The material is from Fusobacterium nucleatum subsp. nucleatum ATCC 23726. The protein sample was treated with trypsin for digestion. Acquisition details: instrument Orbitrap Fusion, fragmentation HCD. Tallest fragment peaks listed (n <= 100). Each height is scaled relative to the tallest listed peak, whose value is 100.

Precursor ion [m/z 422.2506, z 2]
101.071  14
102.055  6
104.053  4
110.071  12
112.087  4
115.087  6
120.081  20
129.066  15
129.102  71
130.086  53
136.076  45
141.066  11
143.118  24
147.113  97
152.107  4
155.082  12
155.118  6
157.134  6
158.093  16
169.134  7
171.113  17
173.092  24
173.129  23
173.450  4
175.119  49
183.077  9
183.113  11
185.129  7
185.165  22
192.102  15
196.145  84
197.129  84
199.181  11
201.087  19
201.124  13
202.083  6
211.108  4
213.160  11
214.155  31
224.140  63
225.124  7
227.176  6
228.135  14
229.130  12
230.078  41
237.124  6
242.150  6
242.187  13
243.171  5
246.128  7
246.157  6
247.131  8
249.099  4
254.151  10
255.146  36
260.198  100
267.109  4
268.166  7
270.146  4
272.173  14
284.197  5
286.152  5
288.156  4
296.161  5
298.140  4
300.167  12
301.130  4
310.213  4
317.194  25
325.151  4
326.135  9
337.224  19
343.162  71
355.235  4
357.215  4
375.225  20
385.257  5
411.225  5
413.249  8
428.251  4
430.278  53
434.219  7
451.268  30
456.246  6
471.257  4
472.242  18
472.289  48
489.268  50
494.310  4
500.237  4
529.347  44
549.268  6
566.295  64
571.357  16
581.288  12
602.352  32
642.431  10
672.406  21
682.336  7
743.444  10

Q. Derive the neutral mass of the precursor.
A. From (m/z − 1.00728) × 2 we get 842.487 Da.

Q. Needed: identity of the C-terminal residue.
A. K (lysine).

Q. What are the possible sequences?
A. QLINDLK
Probability correct: 99%

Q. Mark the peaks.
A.
260.198 → y2
147.113 → y1
343.162 → int(IND)
129.102 → y1-H2O
566.295 → b5-H2O
224.140 → b2-H2O
130.086 → y1-NH3
489.268 → y4
602.352 → y5
214.155 → a2
451.268 → b4-H2O
375.225 → y3
337.224 → b3-H2O
472.242 → y4-NH3
101.071 → a1
242.187 → y2-H2O
413.249 → precursor-H2O++
225.124 → b2-NH3
242.150 → b2
456.246 → int(LIND)
243.171 → y2-NH3
355.235 → b3
471.257 → y4-H2O
357.215 → y3-H2O

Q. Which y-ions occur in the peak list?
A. y1, y2, y3, y4 and y5.